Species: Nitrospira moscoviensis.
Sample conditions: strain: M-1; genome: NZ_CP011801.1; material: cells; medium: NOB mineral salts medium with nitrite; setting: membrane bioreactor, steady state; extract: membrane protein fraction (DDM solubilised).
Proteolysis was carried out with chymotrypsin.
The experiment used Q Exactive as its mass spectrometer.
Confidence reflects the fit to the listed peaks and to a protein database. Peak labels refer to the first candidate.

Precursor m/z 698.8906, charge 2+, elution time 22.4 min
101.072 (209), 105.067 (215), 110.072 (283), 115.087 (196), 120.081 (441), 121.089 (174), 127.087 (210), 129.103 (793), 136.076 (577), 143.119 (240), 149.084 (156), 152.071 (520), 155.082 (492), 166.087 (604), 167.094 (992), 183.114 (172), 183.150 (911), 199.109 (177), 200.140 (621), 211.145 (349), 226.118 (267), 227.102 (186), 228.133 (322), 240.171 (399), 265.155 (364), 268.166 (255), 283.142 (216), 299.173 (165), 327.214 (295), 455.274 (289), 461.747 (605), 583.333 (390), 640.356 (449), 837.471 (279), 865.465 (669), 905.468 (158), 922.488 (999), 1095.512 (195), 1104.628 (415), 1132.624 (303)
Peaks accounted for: 166.087 (y1); 265.155 (y2); 327.214 (b3); 455.274 (b4); 583.333 (b5); 640.356 (b6); 865.465 (b8); 922.488 (b9); 461.747 (b9++); 1132.624 (b11); 905.468 (b9-NH3); 837.471 (a8); 1104.628 (a11); 268.166 (internal GPI); 283.142 (internal QGP); 299.173 (internal AVQ); 101.072 (Imm-Q); 120.081 (Imm-F)
Peptide call: RAVQQGPQGPIVF
Assignment confidence: 99%
Modified residues: none; Chemical formula: C63H101N19O17; Calculated mass: 1395.7623 Da; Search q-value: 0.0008; Source protein: RND efflux system, membrane fusion protein (NITMOv2_0024, A0A0K2G6A9); Position in protein: 316-328; Neutral mass: 1395.767 Da; Termini: one end was not made by the enzyme